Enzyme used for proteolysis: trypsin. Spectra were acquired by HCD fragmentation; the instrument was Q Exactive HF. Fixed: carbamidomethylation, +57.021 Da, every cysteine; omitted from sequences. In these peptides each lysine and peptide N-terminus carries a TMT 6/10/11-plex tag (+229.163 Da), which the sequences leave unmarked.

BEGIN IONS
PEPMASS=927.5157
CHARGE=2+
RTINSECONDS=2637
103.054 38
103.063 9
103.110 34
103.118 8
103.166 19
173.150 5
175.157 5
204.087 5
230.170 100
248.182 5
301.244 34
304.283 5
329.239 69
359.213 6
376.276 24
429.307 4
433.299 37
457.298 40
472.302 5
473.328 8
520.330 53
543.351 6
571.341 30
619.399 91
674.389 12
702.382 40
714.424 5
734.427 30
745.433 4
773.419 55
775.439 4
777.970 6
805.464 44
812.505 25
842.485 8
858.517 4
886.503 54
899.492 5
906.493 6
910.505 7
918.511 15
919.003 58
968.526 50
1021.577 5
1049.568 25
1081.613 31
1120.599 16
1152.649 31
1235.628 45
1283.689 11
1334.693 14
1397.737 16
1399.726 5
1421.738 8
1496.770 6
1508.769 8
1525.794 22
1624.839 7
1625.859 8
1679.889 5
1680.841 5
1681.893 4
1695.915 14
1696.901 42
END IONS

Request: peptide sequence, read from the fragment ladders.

The precursor m/z of 927.5157 at charge 2+ translates to a neutral mass of 1853.017 Da.

y-ion series, C-terminus onward, starting at 19.018 (water plus a proton):
y1 376.276: +357.258 = K(+229.16)
y2 433.299: +57.023 = G
y3 520.330: +87.031 = S
y4 619.399: +99.069 = V
y5 734.427: +115.028 = D
y6 805.464: +71.037 = A
y7 968.526: +163.062 = Y
y8 1081.613: +113.087 = L/I
y9 1152.649: +71.036 = A
y10 1283.689: +131.040 = M
y11 1397.737: +114.048 = N
y12 1525.794: +128.057 = Q
Whole peptide (MH+) minus the last y ion: 328.23 = V with the terminal +229.16

b ions, from the N-terminus, starting at a proton (1.007):
b1 329.239: +328.232 = V with the terminal +229.16
b2 457.298: +128.059 = Q
b3 571.341: +114.043 = N
b4 702.382: +131.041 = M
b5 773.419: +71.037 = A
b6 886.503: +113.084 = L/I
b7 1049.568: +163.065 = Y
b8 1120.599: +71.031 = A
b9 1235.628: +115.029 = D
b10 1334.693: +99.065 = V
b11 1421.738: +87.045 = S
Mass difference, last b ion to MH+ minus H2O: 414.28 = a gap consistent with G + K(+229.16)

VQNMALYADVSGK is the matched peptide, and its calculated mass is 1853.012 Da. The mass differences alone cannot distinguish L from I.

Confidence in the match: 0.99
Peaks accounted for: 376.276: y1; 433.299: y2; 520.330: y3; 619.399: y4; 734.427: y5; 805.464: y6; 968.526: y7; 1081.613: y8; 1152.649: y9; 1283.689: y10; 1397.737: y11; 1525.794: y12; 329.239: b1; 457.298: b2; 571.341: b3; 702.382: b4; 773.419: b5; 886.503: b6; 1049.568: b7; 1120.599: b8; 1235.628: b9; 1334.693: b10; 1421.738: b11; 1508.769: y12-NH3; 301.244: a1; 429.307: a2; 543.351: a3; 674.389: a4; 1021.577: a7; 918.511: precursor-H2O^2; 919.003: precursor-NH3^2; 230.170: tag ion